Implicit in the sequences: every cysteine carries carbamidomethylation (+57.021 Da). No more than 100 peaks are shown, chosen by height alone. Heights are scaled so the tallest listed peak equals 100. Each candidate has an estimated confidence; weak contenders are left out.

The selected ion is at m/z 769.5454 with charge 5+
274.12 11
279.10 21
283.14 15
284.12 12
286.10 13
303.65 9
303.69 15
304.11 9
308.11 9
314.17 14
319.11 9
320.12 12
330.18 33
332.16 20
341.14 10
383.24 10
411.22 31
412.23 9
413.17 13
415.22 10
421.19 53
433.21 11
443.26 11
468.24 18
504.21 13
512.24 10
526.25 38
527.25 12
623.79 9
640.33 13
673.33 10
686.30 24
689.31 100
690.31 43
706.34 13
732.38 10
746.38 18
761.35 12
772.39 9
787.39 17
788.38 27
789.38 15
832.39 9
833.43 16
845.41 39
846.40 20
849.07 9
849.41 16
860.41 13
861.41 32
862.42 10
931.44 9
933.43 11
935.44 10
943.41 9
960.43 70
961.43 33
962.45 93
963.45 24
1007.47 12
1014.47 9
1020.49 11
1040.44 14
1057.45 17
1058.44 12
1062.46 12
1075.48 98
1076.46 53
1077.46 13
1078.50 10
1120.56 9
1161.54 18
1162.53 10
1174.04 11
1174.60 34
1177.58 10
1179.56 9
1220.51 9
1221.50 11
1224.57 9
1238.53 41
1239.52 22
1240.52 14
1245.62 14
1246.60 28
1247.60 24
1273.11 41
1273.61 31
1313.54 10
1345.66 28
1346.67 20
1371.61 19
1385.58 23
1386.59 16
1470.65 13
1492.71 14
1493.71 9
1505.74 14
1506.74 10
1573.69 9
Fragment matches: y3 +YTK 411.22 | y4 +D 526.25 | y5 +Y 689.31 | y6 +V 788.38 | y7 +G 845.41 | y8 +N[Deamidated] 960.43 | y10 +YD 1238.53 | y11 +F 1385.58 | y32+++ 1220.51 | b3 +AIE 314.17 | b4 +T 415.22 | b7 +AGY 706.34 | b12 1246.60 | b12++ 623.79 | b13 +V 1345.66 | b13++ 673.33 | b14 +F 1492.71 | b20++ 1078.50 | y8-NH3 943.41 | y9-H2O 1057.45 | y10-NH3 1221.50 | b5-H2O 468.24 | internal PGE 284.12 | internal SSE-H2O 286.10 | internal SSE 304.11 | internal CAS 319.11 | internal GFD 320.12 | internal PGEE 413.17 | internal LGFD 433.21 | internal PGEEV 512.24 | y3 13C 412.23 | y4 13C 527.25 | y5 13C 690.31 | y6 13C 789.38 | y8 13C 961.43 | y9-H2O 13C 1058.44 | b12 13C 1247.60 | b13 13C 1346.67 | b14 13C 1493.71
Sequences that fit:
1. AIETAGYKPGEEVFLGFDCASSEFYDN[Deamidated]GVYDYTK, probability 0.99
Mods: deamidation on N27
Elemental formula: C174H243N37O60S
Theoretical neutral mass: 3842.6822 Da
Error: +2.2 ppm
Share of listed intensity explained: 42%
Backbone bonds with an ion: 16 of 33
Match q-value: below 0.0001
Protein's organism: Streptococcus mutans
Neutral mass: 3842.691 Da
Order not shown by the fragments: A1-I2, A5-Y7, K8-E12, L15-A20, S21-E23, Y25-D26, Y32-K34

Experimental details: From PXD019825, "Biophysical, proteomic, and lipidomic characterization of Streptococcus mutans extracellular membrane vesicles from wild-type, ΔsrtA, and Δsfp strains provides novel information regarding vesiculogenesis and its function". Sample: Streptococcus mutans serotype C. Experimental condition: material: cytoplasmic membrane; medium: Terleckyj defined medium; genotype: wild type. The sample was digested using trypsin. Source instrument: Q Exactive HF.